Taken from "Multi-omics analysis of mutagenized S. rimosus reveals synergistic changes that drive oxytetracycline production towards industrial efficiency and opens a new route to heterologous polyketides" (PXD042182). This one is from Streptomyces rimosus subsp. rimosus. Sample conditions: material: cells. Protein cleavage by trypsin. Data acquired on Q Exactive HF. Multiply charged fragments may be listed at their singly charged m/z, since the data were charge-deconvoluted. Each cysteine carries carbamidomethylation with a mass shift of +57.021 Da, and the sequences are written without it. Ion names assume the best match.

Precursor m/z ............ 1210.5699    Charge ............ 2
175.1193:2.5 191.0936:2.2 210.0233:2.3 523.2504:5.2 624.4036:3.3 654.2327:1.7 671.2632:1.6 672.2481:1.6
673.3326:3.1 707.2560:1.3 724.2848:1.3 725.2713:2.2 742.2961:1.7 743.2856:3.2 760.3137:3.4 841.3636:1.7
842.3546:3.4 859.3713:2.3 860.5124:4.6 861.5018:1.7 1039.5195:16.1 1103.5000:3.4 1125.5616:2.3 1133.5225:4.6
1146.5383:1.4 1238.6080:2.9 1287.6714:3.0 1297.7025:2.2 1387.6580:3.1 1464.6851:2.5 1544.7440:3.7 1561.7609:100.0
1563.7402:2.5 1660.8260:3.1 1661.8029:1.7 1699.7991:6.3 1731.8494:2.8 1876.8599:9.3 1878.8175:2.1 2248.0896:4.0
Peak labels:
175.1193: y(1)
523.2504: PPEAQ internal
671.2632: b(7)-H2O
672.2481: b(7)-NH3
673.3326: y(6)
742.2961: b(8)-H2O
743.2856: b(8)-NH3
760.3137: b(8)
841.3636: b(9)-H2O
842.3546: b(9)-NH3
859.3713: b(9)
1039.5195: y(10)
1238.6080: y(12)
1464.6851: y(14)
1544.7440: y(15)-NH3
1561.7609: y(15)
1660.8260: y(16)
1731.8494: y(17)
Ranking:
#1 STENEGAAVPPEAQPPTAPQASDR | 0.90
Formula: C100H158N30O40; Precursor mass error: +0.0 ppm; Bonds covered: 8 of 23; Species: Streptomyces rimosus